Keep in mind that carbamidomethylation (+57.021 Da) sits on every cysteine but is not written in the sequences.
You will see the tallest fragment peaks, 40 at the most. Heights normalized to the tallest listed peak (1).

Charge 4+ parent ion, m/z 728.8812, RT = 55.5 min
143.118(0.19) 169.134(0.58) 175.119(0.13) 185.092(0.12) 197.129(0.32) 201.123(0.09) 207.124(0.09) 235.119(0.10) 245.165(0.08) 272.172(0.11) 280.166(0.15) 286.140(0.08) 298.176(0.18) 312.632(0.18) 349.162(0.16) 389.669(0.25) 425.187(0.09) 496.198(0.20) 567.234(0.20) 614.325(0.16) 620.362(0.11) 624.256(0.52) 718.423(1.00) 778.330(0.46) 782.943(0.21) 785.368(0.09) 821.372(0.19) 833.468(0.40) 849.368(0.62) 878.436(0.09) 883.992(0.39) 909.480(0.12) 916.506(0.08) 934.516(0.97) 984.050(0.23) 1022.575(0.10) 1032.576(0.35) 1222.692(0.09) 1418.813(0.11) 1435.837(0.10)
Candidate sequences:
#1 [+42.0106]-AHNMAGPGAPVTTTEPVTVQEILQRPR: secure
Modifications: acetylation on the N-terminus
Formula: C125H206N38O40S
Error: -0.6 ppm
Bond coverage: 14 of 26
Protein match: Myosin-binding protein C, cardiac-type (MYBPC3, Q14896)
Protein positions: 946-972
Species: Homo sapiens
Order not shown by the fragments: A1-M4, P7-G8, P16-V17, T18-R25
Labelled peaks:
718.423 y(12) 2+
934.516 y(16) 2+
849.368 b(9)
169.134 internal PV-CO
624.256 b(6)
778.330 b(8)
833.468 y(14) 2+
883.992 y(15) 2+
1032.576 y(18) 2+
197.129 internal PV
389.669 b(8) 2+
984.050 y(17) 2+
782.943 y(13) 2+
496.198 b(4)
567.234 b(5)
821.372 a(9)
298.176 internal PVT
312.632 b(6) 2+
280.166 internal PVT-H2O
175.119 y(1)
272.172 y(2)
1418.813 y(12)-NH3
620.362 y(10) 2+
1435.837 y(12)
1022.575 y(8)-NH3
201.123 internal VT
1222.692 y(10)-NH3
425.187 b(9) 2+

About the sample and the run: organism=Homo sapiens. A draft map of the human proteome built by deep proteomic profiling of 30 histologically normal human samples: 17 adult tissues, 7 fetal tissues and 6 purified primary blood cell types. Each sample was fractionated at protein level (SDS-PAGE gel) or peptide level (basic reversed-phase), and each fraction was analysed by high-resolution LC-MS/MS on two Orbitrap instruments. Recorded for this sample: clinical group: histologically normal; time: fetal; material: heart; extract: SDS-PAGE gel protein fractionation; method: gel fractionation, LTQ Orbitrap Velos; fraction: 07. Enzymatic digestion was performed using trypsin. Note that fragmentation was by HCD.